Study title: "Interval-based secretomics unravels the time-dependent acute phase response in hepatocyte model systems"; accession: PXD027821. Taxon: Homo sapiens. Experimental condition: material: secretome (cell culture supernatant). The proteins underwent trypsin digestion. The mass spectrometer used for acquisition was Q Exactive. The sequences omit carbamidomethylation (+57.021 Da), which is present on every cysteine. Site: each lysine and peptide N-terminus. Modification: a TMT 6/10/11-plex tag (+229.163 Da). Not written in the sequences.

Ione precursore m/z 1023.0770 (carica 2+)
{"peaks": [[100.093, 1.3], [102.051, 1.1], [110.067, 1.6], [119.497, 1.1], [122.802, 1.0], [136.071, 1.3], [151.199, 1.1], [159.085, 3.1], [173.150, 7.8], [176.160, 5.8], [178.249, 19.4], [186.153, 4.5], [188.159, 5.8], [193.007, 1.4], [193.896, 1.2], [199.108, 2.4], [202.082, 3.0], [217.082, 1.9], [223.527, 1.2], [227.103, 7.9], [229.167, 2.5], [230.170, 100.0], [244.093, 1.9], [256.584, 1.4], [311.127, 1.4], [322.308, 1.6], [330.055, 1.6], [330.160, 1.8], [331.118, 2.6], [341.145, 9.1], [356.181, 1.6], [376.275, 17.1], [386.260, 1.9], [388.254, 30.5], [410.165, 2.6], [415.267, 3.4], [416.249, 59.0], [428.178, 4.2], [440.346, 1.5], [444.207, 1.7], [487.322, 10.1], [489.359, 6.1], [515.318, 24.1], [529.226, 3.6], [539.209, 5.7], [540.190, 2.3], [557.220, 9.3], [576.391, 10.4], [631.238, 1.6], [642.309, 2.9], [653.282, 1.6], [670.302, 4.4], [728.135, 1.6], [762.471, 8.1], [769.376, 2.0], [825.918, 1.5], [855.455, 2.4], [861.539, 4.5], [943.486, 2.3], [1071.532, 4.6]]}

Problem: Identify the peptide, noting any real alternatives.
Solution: WVPENSEIVWSIK
Probability: 99%

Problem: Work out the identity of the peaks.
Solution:
199.108: internal PE-28
202.082: internal NS
217.082: internal SE
227.103: internal PE
230.170: tag ion
244.093: internal EN
341.145: internal PEN
376.275: y1
388.254: a1
416.249: b1
428.178: internal PENS
444.207: internal NSEI
487.322: a2
489.359: y2
515.318: b2
557.220: internal PENSE
576.391: y3
670.302: internal PENSEI
762.471: y4
855.455: b5
861.539: y5
1071.532: b7

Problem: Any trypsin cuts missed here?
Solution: There are none.

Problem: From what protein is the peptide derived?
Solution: AP-1 complex subunit mu-1 (AP1M1, Q9BXS5), residues 334 to 346.

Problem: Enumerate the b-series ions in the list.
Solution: b1, b2, b5 and b7.